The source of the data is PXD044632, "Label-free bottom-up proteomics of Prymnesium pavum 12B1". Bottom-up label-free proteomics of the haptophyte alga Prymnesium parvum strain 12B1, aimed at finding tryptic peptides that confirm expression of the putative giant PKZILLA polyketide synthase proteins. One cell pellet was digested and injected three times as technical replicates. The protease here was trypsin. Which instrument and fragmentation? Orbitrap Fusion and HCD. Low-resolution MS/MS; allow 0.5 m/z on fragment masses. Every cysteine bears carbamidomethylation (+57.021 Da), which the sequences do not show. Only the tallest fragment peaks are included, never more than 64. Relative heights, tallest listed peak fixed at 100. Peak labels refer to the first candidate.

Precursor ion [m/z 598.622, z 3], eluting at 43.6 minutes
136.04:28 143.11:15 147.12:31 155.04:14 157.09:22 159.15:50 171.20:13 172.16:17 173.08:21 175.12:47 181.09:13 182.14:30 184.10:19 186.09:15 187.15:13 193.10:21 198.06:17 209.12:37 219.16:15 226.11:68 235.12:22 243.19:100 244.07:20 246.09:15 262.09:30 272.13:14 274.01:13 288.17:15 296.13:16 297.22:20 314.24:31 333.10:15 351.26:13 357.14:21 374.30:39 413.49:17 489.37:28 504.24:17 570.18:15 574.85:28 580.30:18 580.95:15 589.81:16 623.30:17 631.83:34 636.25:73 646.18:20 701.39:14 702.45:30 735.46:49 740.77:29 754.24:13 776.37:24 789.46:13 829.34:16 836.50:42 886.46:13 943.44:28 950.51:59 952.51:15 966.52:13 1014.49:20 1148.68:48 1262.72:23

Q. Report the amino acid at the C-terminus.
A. R, that is, arginine.

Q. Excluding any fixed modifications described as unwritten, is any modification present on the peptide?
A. Yes, the peptide bears oxidation on M5.

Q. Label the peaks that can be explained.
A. 243.19 b2; 636.25 y5; 226.11 b2-NH3; 950.51 y8; 735.46 y6; 1148.68 y10; 175.12 y1; 836.50 y7; 374.30 y3; 631.83 y11++; 314.24 b3; 740.77 y13++; 574.85 y10++; 489.37 y4; 776.37 y14++; 1262.72 y11; 646.18 b6; 297.22 b3-NH3; 504.24 a5; 296.13 b3-H2O; 351.26 y9+++

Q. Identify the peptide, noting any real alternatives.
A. NQAAM(ox)NPTNTVFDAKR - very high

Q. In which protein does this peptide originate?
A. Heat shock protein 70 (AB1Y20_016287, A0AB34ICE1), residues 370 to 385 (not unique: other genes encoding it, 4).

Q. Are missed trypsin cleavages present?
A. The chain stayed uncut after K15, which makes 1.

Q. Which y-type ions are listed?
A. y1, y3, y4, y5, y6, y7, y8, y9, y10, y11, y13 and y14.

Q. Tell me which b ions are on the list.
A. b2, b3 and b6.